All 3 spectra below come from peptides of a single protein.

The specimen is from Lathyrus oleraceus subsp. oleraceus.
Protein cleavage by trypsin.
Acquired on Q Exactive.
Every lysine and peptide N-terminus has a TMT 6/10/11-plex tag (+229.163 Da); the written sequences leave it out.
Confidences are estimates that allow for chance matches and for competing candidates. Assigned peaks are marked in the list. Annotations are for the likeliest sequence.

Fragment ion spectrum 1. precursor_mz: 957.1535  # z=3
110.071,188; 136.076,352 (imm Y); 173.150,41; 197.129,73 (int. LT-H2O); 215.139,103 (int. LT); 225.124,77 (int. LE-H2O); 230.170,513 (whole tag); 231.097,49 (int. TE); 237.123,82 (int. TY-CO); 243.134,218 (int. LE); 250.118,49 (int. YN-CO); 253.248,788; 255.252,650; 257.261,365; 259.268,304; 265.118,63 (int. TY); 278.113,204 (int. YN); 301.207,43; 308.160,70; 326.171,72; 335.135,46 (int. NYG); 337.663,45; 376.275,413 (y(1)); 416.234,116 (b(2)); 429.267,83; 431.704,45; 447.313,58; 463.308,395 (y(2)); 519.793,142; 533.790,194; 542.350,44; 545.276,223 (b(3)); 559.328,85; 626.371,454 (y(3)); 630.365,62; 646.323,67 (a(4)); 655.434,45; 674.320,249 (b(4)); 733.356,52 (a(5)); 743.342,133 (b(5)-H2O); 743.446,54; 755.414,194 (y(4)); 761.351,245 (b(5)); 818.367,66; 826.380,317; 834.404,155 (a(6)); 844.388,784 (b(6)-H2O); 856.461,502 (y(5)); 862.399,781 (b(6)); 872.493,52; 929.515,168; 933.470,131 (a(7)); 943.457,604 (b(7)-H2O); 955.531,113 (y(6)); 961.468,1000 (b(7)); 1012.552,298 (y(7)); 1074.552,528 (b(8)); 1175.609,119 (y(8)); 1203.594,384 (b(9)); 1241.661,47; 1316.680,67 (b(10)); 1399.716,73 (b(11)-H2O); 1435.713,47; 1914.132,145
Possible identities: {"GEEESTVLELTYNYGVTEYSK": "99%"}

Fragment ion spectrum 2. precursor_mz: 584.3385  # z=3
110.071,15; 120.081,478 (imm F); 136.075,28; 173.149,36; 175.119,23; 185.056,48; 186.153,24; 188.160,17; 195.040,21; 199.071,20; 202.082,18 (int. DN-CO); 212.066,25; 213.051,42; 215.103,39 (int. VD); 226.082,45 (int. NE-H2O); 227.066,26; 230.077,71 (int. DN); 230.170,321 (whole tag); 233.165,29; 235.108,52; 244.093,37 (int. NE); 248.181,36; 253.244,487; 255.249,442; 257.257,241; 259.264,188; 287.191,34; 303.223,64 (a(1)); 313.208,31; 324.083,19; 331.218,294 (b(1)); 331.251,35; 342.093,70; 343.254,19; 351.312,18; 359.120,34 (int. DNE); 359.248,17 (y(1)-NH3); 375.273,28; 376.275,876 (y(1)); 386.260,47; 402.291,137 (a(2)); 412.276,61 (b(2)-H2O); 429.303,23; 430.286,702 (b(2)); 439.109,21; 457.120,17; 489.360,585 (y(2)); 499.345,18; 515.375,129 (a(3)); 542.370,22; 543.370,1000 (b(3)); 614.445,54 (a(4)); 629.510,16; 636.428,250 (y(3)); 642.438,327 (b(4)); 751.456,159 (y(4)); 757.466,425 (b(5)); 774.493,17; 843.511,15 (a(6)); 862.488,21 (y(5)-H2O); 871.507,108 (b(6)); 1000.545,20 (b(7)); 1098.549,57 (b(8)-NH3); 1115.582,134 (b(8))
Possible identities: {"TVLVDNEDFLK": "99%"}

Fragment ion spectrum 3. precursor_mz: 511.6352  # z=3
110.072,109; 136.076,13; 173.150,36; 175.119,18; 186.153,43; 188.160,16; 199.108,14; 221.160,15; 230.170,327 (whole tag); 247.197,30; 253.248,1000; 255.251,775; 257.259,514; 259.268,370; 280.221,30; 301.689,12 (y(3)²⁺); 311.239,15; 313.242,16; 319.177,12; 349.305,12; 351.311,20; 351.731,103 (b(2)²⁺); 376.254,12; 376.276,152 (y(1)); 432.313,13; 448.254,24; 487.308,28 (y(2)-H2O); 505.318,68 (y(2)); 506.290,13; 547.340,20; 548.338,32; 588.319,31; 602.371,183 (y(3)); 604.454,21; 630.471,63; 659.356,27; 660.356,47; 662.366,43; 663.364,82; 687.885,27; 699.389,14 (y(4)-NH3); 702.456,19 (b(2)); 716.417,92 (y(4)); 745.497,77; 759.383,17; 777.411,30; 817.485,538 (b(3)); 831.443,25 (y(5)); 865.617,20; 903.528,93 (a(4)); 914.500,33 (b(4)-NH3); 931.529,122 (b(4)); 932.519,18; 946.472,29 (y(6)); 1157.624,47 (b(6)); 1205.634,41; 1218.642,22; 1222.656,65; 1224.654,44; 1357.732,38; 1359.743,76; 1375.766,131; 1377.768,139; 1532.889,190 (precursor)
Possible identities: {"KDDNPEK": "99%"}

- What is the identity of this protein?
  lactoylglutathione lyase (KIW84_040171, A0A9D5AMM0, Pisum sativum).

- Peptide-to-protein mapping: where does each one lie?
  KDDNPEK (175-181), GEEESTVLELTYNYGVTEYSK (192-212), TVLVDNEDFLK (269-279).

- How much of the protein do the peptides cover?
  14% of the sequence (39 out of 282 residues).